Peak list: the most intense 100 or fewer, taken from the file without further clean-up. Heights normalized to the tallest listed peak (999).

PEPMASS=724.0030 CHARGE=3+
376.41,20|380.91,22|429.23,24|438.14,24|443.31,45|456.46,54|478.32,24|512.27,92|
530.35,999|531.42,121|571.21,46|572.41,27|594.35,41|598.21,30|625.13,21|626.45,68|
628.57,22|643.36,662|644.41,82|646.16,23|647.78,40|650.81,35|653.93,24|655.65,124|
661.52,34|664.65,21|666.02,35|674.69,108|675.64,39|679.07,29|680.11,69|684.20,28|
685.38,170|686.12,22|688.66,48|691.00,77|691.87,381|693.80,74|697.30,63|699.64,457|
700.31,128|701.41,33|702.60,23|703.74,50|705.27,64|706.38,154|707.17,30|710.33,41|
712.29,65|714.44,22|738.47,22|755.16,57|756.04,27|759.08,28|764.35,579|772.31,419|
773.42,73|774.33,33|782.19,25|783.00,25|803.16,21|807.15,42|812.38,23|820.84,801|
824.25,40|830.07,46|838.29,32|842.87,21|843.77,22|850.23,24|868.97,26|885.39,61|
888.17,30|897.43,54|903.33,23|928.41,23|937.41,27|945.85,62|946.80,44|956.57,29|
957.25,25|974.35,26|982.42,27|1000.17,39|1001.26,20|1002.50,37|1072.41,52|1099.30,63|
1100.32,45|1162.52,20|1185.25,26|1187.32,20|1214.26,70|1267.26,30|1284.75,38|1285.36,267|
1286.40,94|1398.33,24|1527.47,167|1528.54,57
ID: TSPAVDS[Phospho]FDVDALEIPGTQK (prob. 90%) / TS[Phospho]PAVDSFDVDALEIPGTQK (prob. 5%)
The fragments leave the site open.
Formula: C91H145N22O37P
Precursor error: -0.3 ppm
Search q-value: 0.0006
Protein match: Potassium transporter 13 (POT13, Q8LPL8)
Position in protein: 75-94
Peak labels (top candidate): 438.14 = b5-H2O, 512.27 = y5-H2O, 530.35 = y5, 531.42 = y5 isotope, 571.21 = b6, 699.64 = b13 2+, 764.35 = b14 2+, 772.31 = y7, 773.42 = y7 isotope, 820.84 = b15 2+, 1000.17 = b9, 1099.30 = b10, 1100.32 = b10 isotope, 1187.32 = b12-H3PO4, 1214.26 = b11, 1285.36 = b12, 1286.40 = b12 isotope, 1398.33 = b13, 1527.47 = b14, 1528.54 = b14 isotope

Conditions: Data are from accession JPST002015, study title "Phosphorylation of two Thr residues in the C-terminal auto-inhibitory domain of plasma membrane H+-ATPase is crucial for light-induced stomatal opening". Organism of origin: Arabidopsis thaliana. The study asks how blue light activates the plasma membrane H+-ATPase in Arabidopsis guard cells. Guard cell protoplasts pre-illuminated with red light were given a blue light pulse and sampled before and at timepoints after the pulse for phosphoproteome analysis. Site-directed mutants of AHA1 phosphosites were used to test function. The proteins were cleaved with trypsin. MS/MS acquired on LTQ Orbitrap. Fragment m/z values are accurate only to about 0.5.